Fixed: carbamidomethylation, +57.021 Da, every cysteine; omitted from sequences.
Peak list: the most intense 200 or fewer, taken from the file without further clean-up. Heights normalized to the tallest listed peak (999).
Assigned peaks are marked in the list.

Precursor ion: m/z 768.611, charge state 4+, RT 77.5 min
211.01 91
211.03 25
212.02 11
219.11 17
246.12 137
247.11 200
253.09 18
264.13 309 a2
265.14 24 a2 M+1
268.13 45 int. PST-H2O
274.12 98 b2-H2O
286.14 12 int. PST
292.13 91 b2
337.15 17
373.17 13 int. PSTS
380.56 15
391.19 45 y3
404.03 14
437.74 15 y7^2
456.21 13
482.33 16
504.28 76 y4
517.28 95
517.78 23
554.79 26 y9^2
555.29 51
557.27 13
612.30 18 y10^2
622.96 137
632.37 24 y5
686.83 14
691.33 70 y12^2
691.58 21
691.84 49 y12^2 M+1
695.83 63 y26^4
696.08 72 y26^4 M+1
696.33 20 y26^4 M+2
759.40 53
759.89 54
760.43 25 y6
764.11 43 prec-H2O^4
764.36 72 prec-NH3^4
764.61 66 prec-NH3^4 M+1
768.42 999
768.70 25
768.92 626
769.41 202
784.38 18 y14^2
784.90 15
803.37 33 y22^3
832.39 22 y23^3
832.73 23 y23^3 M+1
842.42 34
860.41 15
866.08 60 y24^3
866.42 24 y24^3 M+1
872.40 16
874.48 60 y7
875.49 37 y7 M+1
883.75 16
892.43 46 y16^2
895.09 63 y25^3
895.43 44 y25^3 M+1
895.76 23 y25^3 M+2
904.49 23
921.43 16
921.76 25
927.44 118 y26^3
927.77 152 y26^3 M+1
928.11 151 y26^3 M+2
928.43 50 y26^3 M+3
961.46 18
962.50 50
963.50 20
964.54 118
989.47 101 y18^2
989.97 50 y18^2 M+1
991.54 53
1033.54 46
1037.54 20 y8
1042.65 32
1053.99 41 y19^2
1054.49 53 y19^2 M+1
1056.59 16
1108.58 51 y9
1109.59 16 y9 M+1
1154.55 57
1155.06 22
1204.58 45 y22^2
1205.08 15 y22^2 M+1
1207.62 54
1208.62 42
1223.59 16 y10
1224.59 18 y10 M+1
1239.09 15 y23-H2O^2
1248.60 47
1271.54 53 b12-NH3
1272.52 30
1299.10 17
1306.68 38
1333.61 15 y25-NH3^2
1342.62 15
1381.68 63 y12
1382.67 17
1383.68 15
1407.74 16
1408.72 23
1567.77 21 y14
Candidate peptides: {"QYPSTSTTVEGHTDSVGTDAYNQKLSER": "confident, 99%"}
Modifications: none
Elemental formula: C128H199N37O51
Explained intensity: 42%
Protein: Outer membrane porin F (oprF, P13794)
Residues: 268-295
Protein's organism: Pseudomonas aeruginosa
Precursor neutral mass: 3070.415 Da
Residues the ladder does not order: Q1-Y2, T7-V9, G11-H12, T13-D14, S15-V16, G17-T18, S26-R28

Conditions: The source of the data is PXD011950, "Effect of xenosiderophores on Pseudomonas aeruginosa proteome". Derived from Pseudomonas aeruginosa PAO1. Recorded for this sample: strain: PAO1; material: cell lysate; medium: iron-starvation medium. Digestion enzyme: trypsin. Data acquired on Q Exactive.